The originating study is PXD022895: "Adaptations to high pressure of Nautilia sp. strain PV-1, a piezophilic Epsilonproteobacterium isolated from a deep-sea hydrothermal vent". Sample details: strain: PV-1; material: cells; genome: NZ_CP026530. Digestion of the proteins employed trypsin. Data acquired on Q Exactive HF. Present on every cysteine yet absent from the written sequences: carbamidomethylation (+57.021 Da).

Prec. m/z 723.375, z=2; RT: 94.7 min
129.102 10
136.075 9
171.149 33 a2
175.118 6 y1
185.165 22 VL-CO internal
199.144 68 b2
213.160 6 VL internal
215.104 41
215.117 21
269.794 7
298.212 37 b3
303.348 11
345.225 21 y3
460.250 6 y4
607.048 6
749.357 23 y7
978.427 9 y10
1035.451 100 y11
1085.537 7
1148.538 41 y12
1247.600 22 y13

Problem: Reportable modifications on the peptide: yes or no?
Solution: No modification to report.

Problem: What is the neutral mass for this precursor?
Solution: The neutral mass is 1444.735 Da, from (m/z − 1.00728) × 2.

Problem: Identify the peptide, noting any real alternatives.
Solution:
1) VVVLGGGDSAMDAVR | 0.99

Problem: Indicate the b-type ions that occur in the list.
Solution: b2 and b3.

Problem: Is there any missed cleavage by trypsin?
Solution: None present.

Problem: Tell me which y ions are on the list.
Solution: y1, y3, y4, y7, y10, y11, y12 and y13.